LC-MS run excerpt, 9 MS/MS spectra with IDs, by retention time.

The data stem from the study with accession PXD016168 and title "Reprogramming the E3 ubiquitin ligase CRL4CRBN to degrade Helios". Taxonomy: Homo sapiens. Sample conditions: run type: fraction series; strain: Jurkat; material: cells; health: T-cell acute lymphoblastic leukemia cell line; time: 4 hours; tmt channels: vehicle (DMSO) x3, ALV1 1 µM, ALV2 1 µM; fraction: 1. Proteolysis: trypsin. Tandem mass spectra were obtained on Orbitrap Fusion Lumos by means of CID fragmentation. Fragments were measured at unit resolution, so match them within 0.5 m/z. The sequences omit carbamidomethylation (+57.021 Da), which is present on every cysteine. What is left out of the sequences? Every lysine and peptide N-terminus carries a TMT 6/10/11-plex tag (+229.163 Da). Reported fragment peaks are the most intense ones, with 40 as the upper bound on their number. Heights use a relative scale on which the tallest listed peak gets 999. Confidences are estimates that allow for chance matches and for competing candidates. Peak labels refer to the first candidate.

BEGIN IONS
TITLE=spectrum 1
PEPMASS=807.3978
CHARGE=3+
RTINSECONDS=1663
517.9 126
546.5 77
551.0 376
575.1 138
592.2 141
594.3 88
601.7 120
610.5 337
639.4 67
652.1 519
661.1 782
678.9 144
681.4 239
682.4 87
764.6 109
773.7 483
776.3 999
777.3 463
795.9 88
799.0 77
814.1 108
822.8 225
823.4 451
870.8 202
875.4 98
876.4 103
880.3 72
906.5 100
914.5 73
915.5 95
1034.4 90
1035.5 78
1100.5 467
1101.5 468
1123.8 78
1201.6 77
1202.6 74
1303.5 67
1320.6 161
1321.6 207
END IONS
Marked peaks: 592.2 = y4; 776.3 = y6; 875.4 = y7; 1100.5 = y9; 551.0 = y9 2+; 594.3 = b3; 681.4 = b4; 906.5 = b6; 517.9 = b7 2+; 546.5 = b8 2+; 610.5 = b10 2+; 1320.6 = b11; 661.1 = b11 2+; 773.7 = b13 2+; 823.4 = b14 2+; 915.5 = b16 2+; 1123.8 = b19 2+; 1303.5 = b11-NH3; 764.6 = b13-H2O 2+; 814.1 = b14-H2O 2+; 575.1 = b9 2+ or y4-NH3; 1034.4 = b7 or b18-H2O 2+; 682.4 = b4 isotope; 777.3 = y6 isotope
Best match: NHLSPQQGGATPQVPSPCCR, probability 0.99
Mass error: +1.1 ppm | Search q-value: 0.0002 | Source protein: Sentrin-specific protease 3 (SENP3, Q9H4L4)

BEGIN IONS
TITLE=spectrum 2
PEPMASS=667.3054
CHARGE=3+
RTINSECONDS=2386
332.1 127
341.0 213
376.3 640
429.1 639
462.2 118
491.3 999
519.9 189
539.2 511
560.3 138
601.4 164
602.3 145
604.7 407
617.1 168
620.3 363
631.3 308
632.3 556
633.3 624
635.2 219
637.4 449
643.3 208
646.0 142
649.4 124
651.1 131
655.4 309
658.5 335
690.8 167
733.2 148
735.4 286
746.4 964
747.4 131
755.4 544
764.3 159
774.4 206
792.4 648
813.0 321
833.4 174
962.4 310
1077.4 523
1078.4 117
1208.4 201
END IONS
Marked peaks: 376.3 = y1; 491.3 = y2; 620.3 = y3; 735.4 = y4; 792.4 = y5; 462.2 = y6 2+; 519.9 = y7 2+; 764.3 = y11 2+; 746.4 = b4; 833.4 = b5; 962.4 = b6; 1077.4 = b7; 539.2 = b7 2+; 1208.4 = b8; 604.7 = b8 2+; 690.8 = b10 2+; 755.4 = b11 2+; 813.0 = b12 2+; 774.4 = y5-H2O; 633.3 = b9 2+ or b3; 747.4 = b4 isotope; 1078.4 = b7 isotope
Best match: NECISEDMGDEDK, probability 0.99
Mass error: +1.4 ppm | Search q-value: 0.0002 | Source protein: BRCA1-A complex subunit RAP80 (UIMC1, Q96RL1)

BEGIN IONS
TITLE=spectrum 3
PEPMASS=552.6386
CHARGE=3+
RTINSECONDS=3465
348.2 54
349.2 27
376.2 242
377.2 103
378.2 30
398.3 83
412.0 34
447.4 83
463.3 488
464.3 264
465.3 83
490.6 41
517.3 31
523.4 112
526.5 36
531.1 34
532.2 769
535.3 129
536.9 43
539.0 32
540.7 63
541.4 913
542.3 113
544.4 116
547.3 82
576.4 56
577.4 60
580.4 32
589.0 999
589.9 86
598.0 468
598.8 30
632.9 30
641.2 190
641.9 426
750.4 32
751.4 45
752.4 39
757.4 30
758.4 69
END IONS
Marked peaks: 376.2 = y1; 463.3 = y2; 576.4 = y3; 641.2 = b11 2+
Best match: SFDANGASTLSK, probability 0.90
Mass error: +0.5 ppm | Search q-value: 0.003 | Source protein: WW domain-containing adapter protein with coiled-coil (WAC, Q9BTA9)

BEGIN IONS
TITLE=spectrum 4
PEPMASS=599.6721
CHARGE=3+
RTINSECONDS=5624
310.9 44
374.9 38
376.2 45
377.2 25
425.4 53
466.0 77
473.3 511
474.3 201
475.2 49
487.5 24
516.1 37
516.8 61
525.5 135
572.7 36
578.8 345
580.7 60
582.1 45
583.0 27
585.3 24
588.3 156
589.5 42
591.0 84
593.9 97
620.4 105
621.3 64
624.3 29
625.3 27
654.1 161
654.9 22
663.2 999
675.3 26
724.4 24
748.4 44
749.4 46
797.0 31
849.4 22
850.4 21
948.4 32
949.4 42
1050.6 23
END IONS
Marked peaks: 376.2 = y1; 473.3 = y2; 849.4 = y5; 425.4 = y5 2+; 948.4 = b6; 663.2 = b9 2+; 654.1 = b9-H2O 2+; 525.5 = y7 2+ or b7 2+; 620.4 = y3 or b3; 593.9 = parent-H2O 3+; 474.3 = y2 isotope
Best match: NYIQSLTQM[+15.9949]PK, probability 0.99
Mass error: +2.0 ppm | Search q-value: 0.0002 | Source protein: Mitogen-activated protein kinase 14 (MAPK14, Q16539)

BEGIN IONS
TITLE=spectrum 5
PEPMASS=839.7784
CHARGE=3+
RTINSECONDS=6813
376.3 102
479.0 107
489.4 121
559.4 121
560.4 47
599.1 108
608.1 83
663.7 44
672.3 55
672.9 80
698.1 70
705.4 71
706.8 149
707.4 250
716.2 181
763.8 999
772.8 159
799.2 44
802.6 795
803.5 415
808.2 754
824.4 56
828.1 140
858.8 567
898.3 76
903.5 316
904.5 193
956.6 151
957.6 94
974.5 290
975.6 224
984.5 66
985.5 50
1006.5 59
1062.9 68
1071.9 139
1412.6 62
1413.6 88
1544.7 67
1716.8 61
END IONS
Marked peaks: 376.3 = y1; 489.4 = y2; 705.4 = y4; 802.6 = y5; 903.5 = y6; 974.5 = y7; 559.4 = b3; 824.4 = b6; 984.5 = b7; 608.1 = b9 2+; 672.3 = b10 2+; 716.2 = b11 2+; 772.8 = b12 2+; 808.2 = b13 2+; 858.8 = b14 2+; 1071.9 = b18 2+; 956.6 = y7-H2O; 1412.6 = b11-H2O; 706.8 = b11-H2O 2+; 763.8 = b12-H2O 2+; 560.4 = b3 isotope; 803.5 = y5 isotope; 904.5 = y6 isotope; 975.6 = y7 isotope; 985.5 = b7 isotope
Best match: IDTPPACTEESIATPSEIK, probability 0.99
Mass error: +1.9 ppm | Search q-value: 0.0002 | Source protein: Pre-mRNA cleavage complex 2 protein Pcf11 (PCF11, O94913)

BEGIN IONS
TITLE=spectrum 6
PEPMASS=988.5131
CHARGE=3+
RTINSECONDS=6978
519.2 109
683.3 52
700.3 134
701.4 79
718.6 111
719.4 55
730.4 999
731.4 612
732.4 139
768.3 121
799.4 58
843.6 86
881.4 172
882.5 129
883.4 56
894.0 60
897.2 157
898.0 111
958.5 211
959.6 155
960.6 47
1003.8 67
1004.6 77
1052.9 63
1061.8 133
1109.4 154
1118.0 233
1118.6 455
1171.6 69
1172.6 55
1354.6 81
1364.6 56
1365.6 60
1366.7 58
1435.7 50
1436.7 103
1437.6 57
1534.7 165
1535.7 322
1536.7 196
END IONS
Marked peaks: 730.4 = y4; 843.6 = y5; 958.5 = y6; 1171.6 = y9; 519.2 = b2; 881.4 = b6; 1364.6 = b11; 1435.7 = b12; 718.6 = b12 2+; 1534.7 = b13; 768.3 = b13 2+; 897.2 = b16 2+; 1354.6 = y11-H2O; 731.4 = y4 isotope; 959.6 = y6 isotope; 1172.6 = y9 isotope; 1365.6 = b11 isotope
Best match: ECPPPAPADSLAVGNSGGVDIPQEK, probability 0.90
Mass error: +2.1 ppm | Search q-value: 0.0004 | Source protein: Peroxisome proliferator-activated receptor gamma coactivator-related protein 1 (PPRC1, Q5VV67)

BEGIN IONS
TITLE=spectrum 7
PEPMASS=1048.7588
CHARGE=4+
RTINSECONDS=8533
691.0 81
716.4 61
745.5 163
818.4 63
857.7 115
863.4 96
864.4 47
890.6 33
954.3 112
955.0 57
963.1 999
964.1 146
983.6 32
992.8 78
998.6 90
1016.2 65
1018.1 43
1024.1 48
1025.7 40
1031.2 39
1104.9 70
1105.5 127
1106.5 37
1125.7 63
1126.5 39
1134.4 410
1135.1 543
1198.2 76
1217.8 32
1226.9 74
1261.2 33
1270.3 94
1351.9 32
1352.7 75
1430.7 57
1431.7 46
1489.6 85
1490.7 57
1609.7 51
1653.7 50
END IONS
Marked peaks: 1489.6 = y12; 745.5 = y12 2+; 963.1 = y17 2+; 998.6 = y18 2+; 1105.5 = y20 2+; 1198.2 = y21 2+; 1226.9 = y22 2+; 1270.3 = y23 2+; 716.4 = b5; 691.0 = b11 2+; 1653.7 = b14; 1134.4 = b20 2+; 1261.2 = y23-H2O 2+; 863.4 = y6 or b6; 1490.7 = y12 isotope
Best match: NDGSIM[+15.9949]NSTNTSSVSGWVNAPPAAVPANTGWGDSNNK, probability 0.90
Mass error: +2.2 ppm | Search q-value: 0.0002 | Source protein: Trinucleotide repeat-containing gene 6C protein (TNRC6C, Q9HCJ0)

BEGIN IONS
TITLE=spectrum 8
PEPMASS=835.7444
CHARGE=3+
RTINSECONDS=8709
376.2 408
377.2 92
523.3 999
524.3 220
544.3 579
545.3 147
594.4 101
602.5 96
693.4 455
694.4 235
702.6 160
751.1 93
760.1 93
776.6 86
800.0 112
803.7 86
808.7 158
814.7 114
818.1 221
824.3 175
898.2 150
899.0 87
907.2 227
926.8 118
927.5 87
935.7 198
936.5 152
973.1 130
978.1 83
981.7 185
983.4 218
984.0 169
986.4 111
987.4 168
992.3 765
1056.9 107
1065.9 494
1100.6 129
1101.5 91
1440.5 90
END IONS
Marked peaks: 376.2 = y1; 523.3 = y2; 693.4 = y4; 987.4 = y6; 602.5 = y8 2+; 981.7 = y15 2+; 544.3 = b3; 986.4 = b7; 1100.6 = b8; 594.4 = b9 2+; 702.6 = b11 2+; 907.2 = b14 2+; 935.7 = b15 2+; 992.3 = b16 2+; 1065.9 = b17 2+; 824.3 = b13-H2O 2+; 898.2 = b14-H2O 2+; 760.1 = b12 2+ or y11 2+; 377.2 = y1 isotope; 524.3 = y2 isotope; 545.3 = b3 isotope; 694.4 = y4 isotope; 1101.5 = b8 isotope
Best match: SNLPNCANSDTDFM[+15.9949]GLFK, probability 0.90
Mass error: +1.3 ppm | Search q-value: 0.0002 | Source protein: Beta/gamma crystallin domain-containing protein 1 (CRYBG1, Q9Y4K1)

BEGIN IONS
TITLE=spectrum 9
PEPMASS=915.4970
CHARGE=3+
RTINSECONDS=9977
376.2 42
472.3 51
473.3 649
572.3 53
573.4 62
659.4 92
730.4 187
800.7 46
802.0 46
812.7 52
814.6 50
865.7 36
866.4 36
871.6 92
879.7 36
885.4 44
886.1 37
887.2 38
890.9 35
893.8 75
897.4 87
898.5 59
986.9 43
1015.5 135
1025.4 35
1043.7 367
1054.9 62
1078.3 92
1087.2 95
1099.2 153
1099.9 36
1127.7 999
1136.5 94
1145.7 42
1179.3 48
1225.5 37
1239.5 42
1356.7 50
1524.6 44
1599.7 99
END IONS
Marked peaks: 376.2 = y1; 473.3 = y2; 659.4 = y4; 1145.7 = y8; 573.4 = y8 2+; 865.7 = y14 2+; 1179.3 = y21 2+; 730.4 = b6; 1015.5 = b9; 1225.5 = b11; 1599.7 = b15; 1136.5 = b21 2+; 897.4 = b8-NH3; 1043.7 = y18 2+ or b19 2+; 1078.3 = y19-H2O 2+ or b20-H2O 2+; 1087.2 = y19 2+ or b20 2+; 1127.7 = b21-H2O 2+ or y8-H2O; 898.5 = b8-NH3 isotope
Best match: SAPSSAPSTPLSTDAPEFLSVPK, probability 0.90
Mass error: +0.2 ppm | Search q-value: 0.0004 | Source protein: Cytoplasmic phosphatidylinositol transfer protein 1 (PITPNC1, Q9UKF7)